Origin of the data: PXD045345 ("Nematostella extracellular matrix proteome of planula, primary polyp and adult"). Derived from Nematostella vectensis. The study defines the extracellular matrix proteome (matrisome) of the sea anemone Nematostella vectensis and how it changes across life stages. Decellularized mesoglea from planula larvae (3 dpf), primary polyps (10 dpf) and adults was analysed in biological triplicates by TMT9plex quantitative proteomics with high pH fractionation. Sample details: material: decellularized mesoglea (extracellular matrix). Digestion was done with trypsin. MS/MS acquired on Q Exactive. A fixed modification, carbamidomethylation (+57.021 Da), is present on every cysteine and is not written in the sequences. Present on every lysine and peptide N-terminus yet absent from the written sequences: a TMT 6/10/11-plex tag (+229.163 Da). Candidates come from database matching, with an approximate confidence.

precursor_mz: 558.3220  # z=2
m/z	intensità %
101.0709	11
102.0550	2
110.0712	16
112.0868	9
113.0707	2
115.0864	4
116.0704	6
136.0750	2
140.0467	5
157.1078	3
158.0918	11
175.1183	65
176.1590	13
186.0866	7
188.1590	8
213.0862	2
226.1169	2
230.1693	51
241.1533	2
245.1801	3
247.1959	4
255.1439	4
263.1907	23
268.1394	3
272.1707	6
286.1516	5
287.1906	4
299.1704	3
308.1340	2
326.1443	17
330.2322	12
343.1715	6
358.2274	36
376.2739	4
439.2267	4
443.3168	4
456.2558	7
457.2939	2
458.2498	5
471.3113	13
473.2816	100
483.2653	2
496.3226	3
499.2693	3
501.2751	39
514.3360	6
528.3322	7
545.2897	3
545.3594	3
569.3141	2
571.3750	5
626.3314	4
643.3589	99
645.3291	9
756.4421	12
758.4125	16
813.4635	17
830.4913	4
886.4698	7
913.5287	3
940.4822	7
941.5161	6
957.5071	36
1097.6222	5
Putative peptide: GALGDAVQR [likely]; or GAIGTPSQR [unlikely]
Precursor neutral mass: 1114.629 Da
Fragment ions under the best match: 101.0709 is imm Q, 112.0868 is imm R-NH3, 157.1078 is y1-H2O, 158.0918 is y1-NH3, 175.1183 is y1, 230.1693 is intact tag, 286.1516 is y2-NH3, 287.1906 is b1, 299.1704 is internal AVQ, 330.2322 is a2, 358.2274 is b2, 443.3168 is a3, 456.2558 is y4-NH3, 471.3113 is b3, 473.2816 is y4, 528.3322 is b4, 643.3589 is b5, 645.3291 is y6, 758.4125 is y7, 813.4635 is b7, 913.5287 is a8, 941.5161 is b8